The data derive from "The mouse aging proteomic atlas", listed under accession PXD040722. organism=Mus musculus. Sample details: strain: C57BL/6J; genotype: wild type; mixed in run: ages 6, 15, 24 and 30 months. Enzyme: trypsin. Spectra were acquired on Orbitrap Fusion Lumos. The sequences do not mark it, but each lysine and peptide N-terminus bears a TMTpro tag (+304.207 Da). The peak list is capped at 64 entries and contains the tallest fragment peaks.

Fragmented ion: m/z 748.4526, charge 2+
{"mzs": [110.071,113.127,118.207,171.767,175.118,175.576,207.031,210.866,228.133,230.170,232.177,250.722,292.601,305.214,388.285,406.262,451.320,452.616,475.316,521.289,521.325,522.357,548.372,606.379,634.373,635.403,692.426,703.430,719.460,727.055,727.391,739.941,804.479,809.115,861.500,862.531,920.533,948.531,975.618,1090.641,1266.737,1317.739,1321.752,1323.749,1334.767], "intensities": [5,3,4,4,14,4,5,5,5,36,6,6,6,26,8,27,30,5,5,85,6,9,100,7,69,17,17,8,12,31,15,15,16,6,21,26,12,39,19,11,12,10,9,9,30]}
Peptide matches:
- TDLIGGSPK, probability 99%
Modifications: only the fixed ones | Chemical formula: C54[13C]14H116N12[15N]4O20 | Theoretical neutral mass: 1494.8903 Da | Error: +0.2 ppm | Share of listed intensity explained: 66% | Backbone bonds with an ion: 7 of 8 | Protein: Monocarboxylate transporter 1 (Slc16a1, P53986) | Position in protein: 224-232 | Taxon: Mus musculus | Cleavage: one end was not made by the enzyme
Identified fragments: 228.133 is internal IGG, 305.214 is intact tag, 406.262 is b1, 451.320 is y1, 521.289 is b2, 548.372 is y2, 606.379 is a3, 634.373 is b3, 635.403 is y3, 692.426 is y4, 739.941 is p-NH3^2, 804.479 is b5, 861.500 is b6, 862.531 is y6, 920.533 is a7, 948.531 is b7, 975.618 is y7, 1090.641 is y8